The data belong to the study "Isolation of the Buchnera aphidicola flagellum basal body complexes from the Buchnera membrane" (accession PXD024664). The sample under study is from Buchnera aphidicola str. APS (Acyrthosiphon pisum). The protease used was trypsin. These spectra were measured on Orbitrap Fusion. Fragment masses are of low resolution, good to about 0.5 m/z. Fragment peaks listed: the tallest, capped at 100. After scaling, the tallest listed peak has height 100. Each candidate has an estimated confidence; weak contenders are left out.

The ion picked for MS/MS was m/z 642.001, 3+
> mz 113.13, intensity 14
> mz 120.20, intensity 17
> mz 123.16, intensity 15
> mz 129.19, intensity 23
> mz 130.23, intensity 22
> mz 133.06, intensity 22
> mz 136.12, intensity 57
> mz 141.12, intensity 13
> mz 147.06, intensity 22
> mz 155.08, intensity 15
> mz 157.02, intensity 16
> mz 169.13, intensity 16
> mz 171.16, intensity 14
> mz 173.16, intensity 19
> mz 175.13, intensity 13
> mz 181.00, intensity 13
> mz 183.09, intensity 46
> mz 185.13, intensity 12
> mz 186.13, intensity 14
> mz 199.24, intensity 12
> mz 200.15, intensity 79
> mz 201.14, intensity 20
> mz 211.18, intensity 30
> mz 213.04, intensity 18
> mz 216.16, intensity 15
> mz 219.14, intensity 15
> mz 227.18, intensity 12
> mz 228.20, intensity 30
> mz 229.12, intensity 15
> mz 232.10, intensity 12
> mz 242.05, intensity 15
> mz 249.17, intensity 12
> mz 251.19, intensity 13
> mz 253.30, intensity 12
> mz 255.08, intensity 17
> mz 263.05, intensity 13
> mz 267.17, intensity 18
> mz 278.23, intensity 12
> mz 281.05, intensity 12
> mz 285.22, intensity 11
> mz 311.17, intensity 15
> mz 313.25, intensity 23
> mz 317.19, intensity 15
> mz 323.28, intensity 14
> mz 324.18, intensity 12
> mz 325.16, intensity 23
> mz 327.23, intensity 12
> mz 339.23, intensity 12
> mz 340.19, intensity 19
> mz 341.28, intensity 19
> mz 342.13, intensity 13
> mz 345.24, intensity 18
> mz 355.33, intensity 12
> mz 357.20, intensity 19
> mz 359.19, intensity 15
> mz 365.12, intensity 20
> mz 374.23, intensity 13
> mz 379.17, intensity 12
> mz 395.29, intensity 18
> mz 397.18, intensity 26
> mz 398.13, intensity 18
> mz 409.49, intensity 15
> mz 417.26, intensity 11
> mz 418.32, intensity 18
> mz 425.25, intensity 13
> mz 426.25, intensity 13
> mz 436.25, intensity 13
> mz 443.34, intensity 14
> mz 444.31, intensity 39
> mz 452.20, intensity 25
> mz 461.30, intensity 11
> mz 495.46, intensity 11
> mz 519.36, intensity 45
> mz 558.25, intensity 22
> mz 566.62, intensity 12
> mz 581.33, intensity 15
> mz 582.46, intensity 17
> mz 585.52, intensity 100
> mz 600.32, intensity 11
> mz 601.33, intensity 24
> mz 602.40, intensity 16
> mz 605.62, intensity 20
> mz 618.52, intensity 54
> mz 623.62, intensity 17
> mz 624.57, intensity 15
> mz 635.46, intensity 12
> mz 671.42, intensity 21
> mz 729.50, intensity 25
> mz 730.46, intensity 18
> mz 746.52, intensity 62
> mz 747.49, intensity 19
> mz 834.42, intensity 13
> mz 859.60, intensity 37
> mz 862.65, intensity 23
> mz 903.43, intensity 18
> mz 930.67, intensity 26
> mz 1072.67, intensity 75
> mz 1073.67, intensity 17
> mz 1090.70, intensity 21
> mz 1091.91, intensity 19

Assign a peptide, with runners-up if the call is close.
1. NINTDLYC(+57.02)AIQVTTGIK - 99%

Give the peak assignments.
129.19 y1-H2O, 136.12 Y immonium, 200.15 a2, 211.18 b2-NH3, 228.20 b2, 317.19 y3, 418.32 y4, 425.25 b4-H2O, 443.34 b4, 519.36 y5, 558.25 b5, 618.52 y6, 671.42 b6, 729.50 y7-NH3, 746.52 y7, 747.49 y7 iso1, 834.42 b7, 859.60 y8, 930.67 y9, 1090.70 y10

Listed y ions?
y3, y4, y5, y6, y7, y8, y9 and y10.

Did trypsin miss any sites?
No.